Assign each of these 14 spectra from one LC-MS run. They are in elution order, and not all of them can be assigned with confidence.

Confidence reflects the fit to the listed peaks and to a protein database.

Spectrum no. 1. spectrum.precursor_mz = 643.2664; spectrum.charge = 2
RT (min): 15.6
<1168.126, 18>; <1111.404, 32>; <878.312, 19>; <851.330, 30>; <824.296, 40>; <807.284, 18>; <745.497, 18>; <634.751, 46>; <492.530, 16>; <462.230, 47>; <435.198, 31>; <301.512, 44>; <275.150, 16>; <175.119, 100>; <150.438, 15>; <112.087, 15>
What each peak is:
- y1, 175.119
- y4, 462.230
- y7, 851.330
- b3, 435.198
- b6, 824.296
- b9, 1111.404
- b7-NH3, 878.312
- prec-NH3 2+, 634.751
- imm R-NH3, 112.087
Interpretation: RYDC[+57.0215]NDATDR
Match confidence: 90%
Modified residues: carbamidomethylation on C4; Intensity explained: 71%; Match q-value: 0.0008; Neutral mass: 1284.518 Da; Residues whose order the peaks leave open: R1-D3, C4-D6, A7-D9

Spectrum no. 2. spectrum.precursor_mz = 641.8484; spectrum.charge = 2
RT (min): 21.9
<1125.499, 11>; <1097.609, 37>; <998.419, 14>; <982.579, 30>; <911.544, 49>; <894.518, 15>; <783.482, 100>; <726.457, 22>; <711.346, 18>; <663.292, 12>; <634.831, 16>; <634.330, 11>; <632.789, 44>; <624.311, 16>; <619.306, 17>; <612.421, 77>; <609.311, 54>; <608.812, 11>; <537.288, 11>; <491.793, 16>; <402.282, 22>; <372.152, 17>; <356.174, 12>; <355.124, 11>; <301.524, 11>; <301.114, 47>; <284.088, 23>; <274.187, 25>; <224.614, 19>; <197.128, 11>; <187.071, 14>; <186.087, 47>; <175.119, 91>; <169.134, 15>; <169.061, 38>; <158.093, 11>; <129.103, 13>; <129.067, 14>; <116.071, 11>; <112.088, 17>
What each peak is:
- y1, 175.119
- y2, 274.187
- y3, 402.282
- y5, 612.421
- y6, 726.457
- y7, 783.482
- y8, 911.544
- y9, 982.579
- y9 2+, 491.793
- y10, 1097.609
- b2, 186.087
- b3, 301.114
- b4, 372.152
- y8-NH3, 894.518
- b2-NH3, 169.061
- b3-NH3, 284.088
- b4-NH3, 355.124
- a2, 158.093
- DA internal, 187.071
- imm R-NH3, 112.088
Interpretation: GQDAQGNPIKVR
Match confidence: 99%
Modified residues: none; Intensity explained: 67%; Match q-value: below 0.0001; Neutral mass: 1281.682 Da; Residues whose order the peaks leave open: G1-Q2, P8-I9

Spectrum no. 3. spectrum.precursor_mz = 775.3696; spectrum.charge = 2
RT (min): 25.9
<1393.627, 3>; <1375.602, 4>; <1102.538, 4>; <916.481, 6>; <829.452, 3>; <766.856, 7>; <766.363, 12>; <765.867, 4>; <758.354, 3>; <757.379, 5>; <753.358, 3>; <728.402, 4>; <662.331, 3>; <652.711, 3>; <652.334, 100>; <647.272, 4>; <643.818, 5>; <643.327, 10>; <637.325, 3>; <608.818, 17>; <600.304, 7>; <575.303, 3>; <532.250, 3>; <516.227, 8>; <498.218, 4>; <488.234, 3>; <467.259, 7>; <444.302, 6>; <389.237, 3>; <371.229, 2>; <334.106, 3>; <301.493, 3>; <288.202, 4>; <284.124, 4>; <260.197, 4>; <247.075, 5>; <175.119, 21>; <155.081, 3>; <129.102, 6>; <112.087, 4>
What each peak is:
- y1, 175.119
- y3, 444.302
- y8 2+, 467.259
- y11 2+, 608.818
- y12 2+, 652.334
- b2, 247.075
- b3, 334.106
- y6-NH3, 728.402
- y7-NH3, 829.452
- y8-NH3, 916.481
- y11-NH3 2+, 600.304
- y12-H2O 2+, 643.327
- y12-NH3 2+, 643.818
- prec-H2O 2+, 766.363
- prec-NH3 2+, 766.856
- PG internal, 155.081
- PGE internal, 284.124
- imm R-NH3, 112.087
Interpretation: MDSPGESTATELRR
Match confidence: 90%
Modified residues: none; Intensity explained: 74%; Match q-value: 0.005; Neutral mass: 1548.725 Da; Residues whose order the peaks leave open: M1-D2, P4-E6, S7-E11, L12-R13

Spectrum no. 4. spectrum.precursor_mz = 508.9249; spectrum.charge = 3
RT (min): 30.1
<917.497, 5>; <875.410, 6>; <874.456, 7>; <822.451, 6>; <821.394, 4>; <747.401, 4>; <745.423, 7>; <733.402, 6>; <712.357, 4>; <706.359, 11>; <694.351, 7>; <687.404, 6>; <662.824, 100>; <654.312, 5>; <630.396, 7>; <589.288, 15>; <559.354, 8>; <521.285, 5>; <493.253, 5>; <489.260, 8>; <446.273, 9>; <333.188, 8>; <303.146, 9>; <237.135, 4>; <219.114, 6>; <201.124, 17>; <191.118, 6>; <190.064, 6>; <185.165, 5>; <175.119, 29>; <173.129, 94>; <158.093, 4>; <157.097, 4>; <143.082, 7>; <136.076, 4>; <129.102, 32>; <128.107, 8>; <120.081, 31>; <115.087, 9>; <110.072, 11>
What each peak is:
- y1, 175.119
- y4, 521.285
- y6, 706.359
- y7, 821.394
- y10 2+, 589.288
- y11 2+, 662.824
- y12 2+, 712.357
- b2, 201.124
- y1-NH3, 158.093
- y11-NH3 2+, 654.312
- a2, 173.129
- FA-CO internal, 191.118
- FA internal, 219.114
- imm F, 120.081
Interpretation: TVFAERDGQAFQR
Match confidence: 99%
Modified residues: none; Intensity explained: 63%; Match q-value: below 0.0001; Neutral mass: 1523.753 Da; Residues whose order the peaks leave open: A4-R6, G8-Q9, A10-Q12

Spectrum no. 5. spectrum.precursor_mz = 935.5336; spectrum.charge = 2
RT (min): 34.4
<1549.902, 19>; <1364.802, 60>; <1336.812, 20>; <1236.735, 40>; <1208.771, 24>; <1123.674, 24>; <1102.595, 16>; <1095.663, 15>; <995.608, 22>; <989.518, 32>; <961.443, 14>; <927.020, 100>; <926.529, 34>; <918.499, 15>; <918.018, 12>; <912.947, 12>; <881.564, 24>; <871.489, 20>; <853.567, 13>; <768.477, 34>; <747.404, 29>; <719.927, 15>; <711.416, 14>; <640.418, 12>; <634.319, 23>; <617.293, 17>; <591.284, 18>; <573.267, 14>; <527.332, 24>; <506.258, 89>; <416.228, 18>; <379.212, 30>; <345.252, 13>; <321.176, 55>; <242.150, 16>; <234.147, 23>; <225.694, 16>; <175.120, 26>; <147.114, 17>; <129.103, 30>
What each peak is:
- y1, 147.114
- y2, 234.147
- y3, 321.176
- y5, 506.258
- y6, 634.319
- y7, 747.404
- y9, 989.518
- y10, 1102.595
- y15 2+, 871.489
- b4, 527.332
- b5, 640.418
- b6, 768.477
- b7, 881.564
- b8, 995.608
- b9, 1123.674
- b10, 1236.735
- b11, 1364.802
- b12 2+, 711.416
- b13, 1549.902
- y1-H2O, 129.103
- y6-NH3, 617.293
- a7, 853.567
- a9, 1095.663
- a11, 1336.812
- prec-H2O 2+, 926.529
- prec-NH3 2+, 927.020
- LQ internal, 242.150
Interpretation: KRLELQLNQLQGQSSK
Match confidence: 99%
Modified residues: none; Intensity explained: 78%; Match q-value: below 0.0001; Neutral mass: 1869.053 Da; Residues whose order the peaks leave open: R2-E4

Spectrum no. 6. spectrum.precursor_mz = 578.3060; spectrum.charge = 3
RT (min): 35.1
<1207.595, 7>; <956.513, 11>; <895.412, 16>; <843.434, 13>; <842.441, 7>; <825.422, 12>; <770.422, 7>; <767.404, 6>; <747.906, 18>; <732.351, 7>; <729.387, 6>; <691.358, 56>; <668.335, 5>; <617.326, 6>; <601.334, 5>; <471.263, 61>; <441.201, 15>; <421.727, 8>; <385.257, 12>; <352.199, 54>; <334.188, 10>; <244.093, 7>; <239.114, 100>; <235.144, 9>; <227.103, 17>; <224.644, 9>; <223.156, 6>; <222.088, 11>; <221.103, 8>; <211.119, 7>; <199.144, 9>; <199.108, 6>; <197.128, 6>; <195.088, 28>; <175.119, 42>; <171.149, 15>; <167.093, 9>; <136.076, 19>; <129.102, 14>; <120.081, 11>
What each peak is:
- y1, 175.119
- y7 2+, 421.727
- y8 2+, 471.263
- y12 2+, 691.358
- y13 2+, 747.906
- b2, 239.114
- b3, 352.199
- y7-NH3, 825.422
- b2-H2O, 221.103
- b3-H2O, 334.188
- a2, 211.119
- VP internal, 197.128
- PE-CO internal, 199.108
- PE internal, 227.103
- PEVD internal, 441.201
- PAERVD internal, 668.335
Interpretation: THLPEVDVPAERVDR
Match confidence: 90%
Modified residues: none; Intensity explained: 63%; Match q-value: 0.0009; Neutral mass: 1731.896 Da; Residues whose order the peaks leave open: T1-H2, P4-D7, P9-D14
Likely interfering peptide: VVINQSELPR/2 at m/z 577.83, with b2 199.144, y3 385.257, y5 601.334, y6 729.387, y7 843.434, y8 956.513

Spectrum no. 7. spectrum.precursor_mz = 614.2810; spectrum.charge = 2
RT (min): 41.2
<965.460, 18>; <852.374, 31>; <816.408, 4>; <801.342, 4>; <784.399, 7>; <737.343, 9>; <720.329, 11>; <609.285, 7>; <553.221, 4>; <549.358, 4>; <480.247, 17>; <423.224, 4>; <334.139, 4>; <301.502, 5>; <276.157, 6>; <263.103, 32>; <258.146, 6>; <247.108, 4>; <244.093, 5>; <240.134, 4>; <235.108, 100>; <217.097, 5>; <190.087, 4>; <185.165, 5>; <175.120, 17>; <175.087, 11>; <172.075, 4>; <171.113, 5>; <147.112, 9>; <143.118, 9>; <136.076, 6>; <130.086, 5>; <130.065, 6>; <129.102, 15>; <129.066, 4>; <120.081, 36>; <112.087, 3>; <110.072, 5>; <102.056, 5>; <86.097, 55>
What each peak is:
- y1, 147.112
- y2, 276.157
- y3, 423.224
- y4, 480.247
- y5, 609.285
- y6, 737.343
- y7, 852.374
- y8, 965.460
- b2, 263.103
- y1-H2O, 129.102
- y1-NH3, 130.086
- y2-H2O, 258.146
- y6-NH3, 720.329
- a2, 235.108
- DQ internal, 244.093
- EGF internal, 334.139
- imm L/I, 86.097
- imm E, 102.056
- imm F, 120.081
Interpretation: DFIDQEGFEK
Match confidence: 99%
Modified residues: none; Intensity explained: 76%; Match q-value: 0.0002; Neutral mass: 1226.547 Da; Residues whose order the peaks leave open: D1-F2

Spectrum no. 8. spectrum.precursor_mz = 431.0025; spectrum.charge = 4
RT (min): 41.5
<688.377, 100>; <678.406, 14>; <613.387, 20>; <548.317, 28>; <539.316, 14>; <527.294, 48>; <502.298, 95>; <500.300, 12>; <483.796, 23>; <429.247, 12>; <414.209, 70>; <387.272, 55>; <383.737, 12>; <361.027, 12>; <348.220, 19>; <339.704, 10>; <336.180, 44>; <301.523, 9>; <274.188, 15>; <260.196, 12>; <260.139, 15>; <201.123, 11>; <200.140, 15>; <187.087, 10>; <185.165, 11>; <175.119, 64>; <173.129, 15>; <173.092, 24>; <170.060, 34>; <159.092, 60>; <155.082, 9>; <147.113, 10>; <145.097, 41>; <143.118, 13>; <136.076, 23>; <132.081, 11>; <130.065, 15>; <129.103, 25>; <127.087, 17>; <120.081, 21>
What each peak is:
- y1, 175.119
- y6 2+, 348.220
- y7 2+, 383.737
- y9 2+, 483.796
- y10 2+, 548.317
- b4, 414.209
- b5, 527.294
- y6-NH3, 678.406
- y6-NH3 2+, 339.704
- y10-H2O 2+, 539.316
Interpretation: RAADLVESLAPGRPLR
Match confidence: 90%
Modified residues: none; Intensity explained: 28%; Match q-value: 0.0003; Neutral mass: 1719.981 Da; Residues whose order the peaks leave open: R1-D4, S8-L9, P11-L15

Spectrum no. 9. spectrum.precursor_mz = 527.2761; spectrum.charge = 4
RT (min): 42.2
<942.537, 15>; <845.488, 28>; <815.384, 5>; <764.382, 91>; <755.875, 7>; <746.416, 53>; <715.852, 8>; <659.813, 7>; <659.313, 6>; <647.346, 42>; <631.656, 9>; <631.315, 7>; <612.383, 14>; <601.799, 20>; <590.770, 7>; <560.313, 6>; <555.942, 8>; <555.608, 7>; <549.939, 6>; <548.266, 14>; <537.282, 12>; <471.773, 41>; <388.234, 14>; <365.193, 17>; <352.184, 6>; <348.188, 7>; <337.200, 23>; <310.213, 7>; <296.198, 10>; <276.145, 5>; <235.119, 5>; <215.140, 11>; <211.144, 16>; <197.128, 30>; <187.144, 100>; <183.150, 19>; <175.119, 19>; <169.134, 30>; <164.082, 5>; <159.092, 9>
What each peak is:
- y1, 175.119
- y5 2+, 352.184
- y9 2+, 537.282
- y10 2+, 601.799
- y11 2+, 659.313
- y12 2+, 715.852
- y13 2+, 764.382
- y14 3+, 555.608
- y17 3+, 631.315
- b2, 215.140
- y6-NH3, 815.384
- y13-NH3 2+, 755.875
- b2-H2O, 197.128
- a2, 187.144
- PI-CO internal, 183.150
- PI internal, 211.144
- HP internal, 235.119
- AGVH internal, 365.193
- imm W, 159.092
- y14 3+ isotope, 555.942
- y11 2+ isotope, 659.813
Interpretation: TIAGVHPIDEGAIEWEGRR
Match confidence: 99%
Modified residues: none; Intensity explained: 55%; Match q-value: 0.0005; Neutral mass: 2105.075 Da; Residues whose order the peaks leave open: T1-I2, A3-V5, G11-E14, W15-R18

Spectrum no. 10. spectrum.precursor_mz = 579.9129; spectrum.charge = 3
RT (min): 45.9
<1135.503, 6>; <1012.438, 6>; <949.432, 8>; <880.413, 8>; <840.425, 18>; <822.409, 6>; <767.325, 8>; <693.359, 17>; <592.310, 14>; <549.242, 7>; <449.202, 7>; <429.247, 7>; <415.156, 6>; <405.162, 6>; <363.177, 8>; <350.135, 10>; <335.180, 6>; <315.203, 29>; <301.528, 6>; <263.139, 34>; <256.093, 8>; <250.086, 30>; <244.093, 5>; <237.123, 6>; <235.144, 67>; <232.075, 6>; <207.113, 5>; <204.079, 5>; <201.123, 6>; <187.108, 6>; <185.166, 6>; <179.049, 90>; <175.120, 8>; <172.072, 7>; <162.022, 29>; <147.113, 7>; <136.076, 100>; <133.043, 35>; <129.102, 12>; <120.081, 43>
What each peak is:
- y1, 179.049
- y2, 250.086
- b2, 263.139
- b4, 449.202
- y2-H2O, 232.075
- a2, 235.144
- YAD internal, 350.135
- PAGH internal, 363.177
- PFC[+57.0215] internal, 405.162
- imm F, 120.081
- imm C(cam), 133.043
- imm Y, 136.076
Interpretation: VYADPAGHPFC[+57.0215]LC[+57.0215]AC[+57.0215]
Match confidence: 90%
Modified residues: carbamidomethylation on C11, carbamidomethylation on C13 and carbamidomethylation on C15; Intensity explained: 62%; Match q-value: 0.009; Neutral mass: 1736.717 Da; Residues whose order the peaks leave open: V1-Y2, A3-D4, P5-C13
Likely interfering peptide: GNQDLGTDVFTYNPAK/3 at m/z 580.61, with y1 147.113, b2 172.072, y3 315.203, b4 415.156, y4 429.247, y5 592.310, y6 693.359, y7 840.425

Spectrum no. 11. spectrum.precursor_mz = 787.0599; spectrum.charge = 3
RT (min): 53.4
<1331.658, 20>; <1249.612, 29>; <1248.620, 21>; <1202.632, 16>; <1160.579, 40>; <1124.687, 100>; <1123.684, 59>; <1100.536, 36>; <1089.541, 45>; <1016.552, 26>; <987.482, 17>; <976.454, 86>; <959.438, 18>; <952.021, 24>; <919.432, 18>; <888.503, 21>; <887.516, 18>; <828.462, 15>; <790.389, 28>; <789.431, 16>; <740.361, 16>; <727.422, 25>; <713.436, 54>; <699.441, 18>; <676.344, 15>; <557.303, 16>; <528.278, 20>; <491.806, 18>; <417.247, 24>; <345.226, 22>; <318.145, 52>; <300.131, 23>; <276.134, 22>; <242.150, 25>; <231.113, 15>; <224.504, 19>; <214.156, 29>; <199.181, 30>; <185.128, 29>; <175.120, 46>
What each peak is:
- y4, 417.247
- y6, 676.344
- y7, 790.389
- y8, 919.432
- y9, 976.454
- y10, 1089.541
- y11, 1160.579
- b2, 185.128
- b7, 727.422
- b11, 1100.536
- y5-NH3, 528.278
- y9-NH3, 959.438
- ALG internal, 242.150
- QNG internal, 300.131
Interpretation: IAFQGPLSGDNVALGENMQNGVK
Match confidence: 90%
Modified residues: none; Intensity explained: 37%; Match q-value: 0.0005; Neutral mass: 2358.158 Da; Residues whose order the peaks leave open: I1-A2, F3-L7, S8-N11, M18-Q19, N20-K23

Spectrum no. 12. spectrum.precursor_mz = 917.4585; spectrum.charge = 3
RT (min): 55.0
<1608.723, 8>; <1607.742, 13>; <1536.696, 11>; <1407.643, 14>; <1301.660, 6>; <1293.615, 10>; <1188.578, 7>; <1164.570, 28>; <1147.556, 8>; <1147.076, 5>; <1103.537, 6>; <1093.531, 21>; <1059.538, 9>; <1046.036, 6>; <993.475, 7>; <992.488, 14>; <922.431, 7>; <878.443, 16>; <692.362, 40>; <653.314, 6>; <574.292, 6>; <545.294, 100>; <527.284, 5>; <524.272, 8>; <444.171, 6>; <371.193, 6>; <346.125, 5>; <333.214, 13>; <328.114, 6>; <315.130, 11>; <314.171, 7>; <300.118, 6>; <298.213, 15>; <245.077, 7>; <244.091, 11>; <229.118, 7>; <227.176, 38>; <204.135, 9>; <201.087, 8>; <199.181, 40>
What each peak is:
- y2, 204.135
- y10, 1059.538
- y11, 1188.578
- y12, 1301.660
- y20 2+, 1046.036
- y21 2+, 1103.537
- y22 2+, 1147.076
- b25-H2O 2+, 1293.615
Interpretation: INETSDGGASYLQLLEPTREDSAVGK
Match confidence: 90%
Modified residues: none; Intensity explained: 10%; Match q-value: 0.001; Neutral mass: 2749.354 Da; Residues whose order the peaks leave open: I1-T4, G7-L14, P17-V24, G25-K26

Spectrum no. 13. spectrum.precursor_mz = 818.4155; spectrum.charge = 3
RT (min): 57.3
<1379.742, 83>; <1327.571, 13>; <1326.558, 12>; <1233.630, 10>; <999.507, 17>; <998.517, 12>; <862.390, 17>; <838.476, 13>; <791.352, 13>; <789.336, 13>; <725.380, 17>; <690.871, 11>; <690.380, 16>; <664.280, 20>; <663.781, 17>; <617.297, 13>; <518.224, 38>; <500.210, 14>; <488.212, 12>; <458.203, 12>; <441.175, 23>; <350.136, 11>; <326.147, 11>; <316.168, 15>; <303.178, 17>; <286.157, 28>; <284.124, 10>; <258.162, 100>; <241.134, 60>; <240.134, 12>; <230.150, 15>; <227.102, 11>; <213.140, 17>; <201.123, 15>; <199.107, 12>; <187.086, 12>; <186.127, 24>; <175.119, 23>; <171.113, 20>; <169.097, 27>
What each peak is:
- y6, 725.380
- y7, 838.476
- y12, 1379.742
- y12 2+, 690.380
- y18 2+, 998.517
- b2, 286.157
- b4, 458.203
- y2-NH3, 201.123
- a2, 258.162
- DPA internal, 284.124
- PAF internal, 316.168
- FSD internal, 350.136
- PAFSD internal, 518.224
- PAFSDV internal, 617.297
Interpretation: WVGDPAFSDVPTTELLSKEYAK
Match confidence: 60%
Neutral mass: 2452.225 Da

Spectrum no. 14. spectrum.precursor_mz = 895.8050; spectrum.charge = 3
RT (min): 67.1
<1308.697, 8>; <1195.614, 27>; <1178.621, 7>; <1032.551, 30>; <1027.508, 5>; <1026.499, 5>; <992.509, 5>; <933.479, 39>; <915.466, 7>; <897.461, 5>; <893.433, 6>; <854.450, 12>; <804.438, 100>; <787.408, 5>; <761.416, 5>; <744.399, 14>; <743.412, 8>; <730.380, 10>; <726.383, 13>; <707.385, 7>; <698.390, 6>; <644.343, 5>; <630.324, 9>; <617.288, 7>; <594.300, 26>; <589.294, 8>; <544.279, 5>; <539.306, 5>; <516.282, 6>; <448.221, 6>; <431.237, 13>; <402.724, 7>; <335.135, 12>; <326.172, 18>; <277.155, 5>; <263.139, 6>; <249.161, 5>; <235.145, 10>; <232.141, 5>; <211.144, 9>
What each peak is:
- y2, 232.141
- y4, 431.237
- y5, 594.300
- y6, 707.385
- y7, 804.438
- y7 2+, 402.724
- y8, 933.479
- y9, 1032.551
- y10, 1195.614
- y11, 1308.697
- b3, 335.135
- b4, 448.221
- b7, 761.416
- y7-NH3, 787.408
- y8-H2O, 915.466
- b5-NH3, 544.279
- b6-H2O, 644.343
- b7-H2O, 743.412
- b7-NH3, 744.399
- PL internal, 211.144
- YV-CO internal, 235.145
- LY-CO internal, 249.161
- YV internal, 263.139
- LY internal, 277.155
- PLD internal, 326.172
- PIYAQG internal, 630.324
Interpretation: YGNLLTVPLDSGFLYVEPIYAQGR
Match confidence: 99%
Modified residues: none; Intensity explained: 80%; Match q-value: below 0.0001; Neutral mass: 2684.393 Da; Residues whose order the peaks leave open: Y1-N3, L5-V7, P8-F13, A21-Q22, G23-R24

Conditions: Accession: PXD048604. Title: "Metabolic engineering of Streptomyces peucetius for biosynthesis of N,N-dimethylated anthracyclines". The sample analysed here came from Streptomyces peucetius subsp. caesius. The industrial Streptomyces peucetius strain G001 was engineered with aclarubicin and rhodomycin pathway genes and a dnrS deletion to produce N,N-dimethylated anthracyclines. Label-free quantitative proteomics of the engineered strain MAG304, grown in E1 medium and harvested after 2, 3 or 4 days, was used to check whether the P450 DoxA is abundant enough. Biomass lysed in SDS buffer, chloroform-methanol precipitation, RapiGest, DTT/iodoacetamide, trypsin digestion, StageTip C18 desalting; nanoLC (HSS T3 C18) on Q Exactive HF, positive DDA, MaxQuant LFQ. Digestion enzyme: trypsin. Setup: Q Exactive HF, HCD.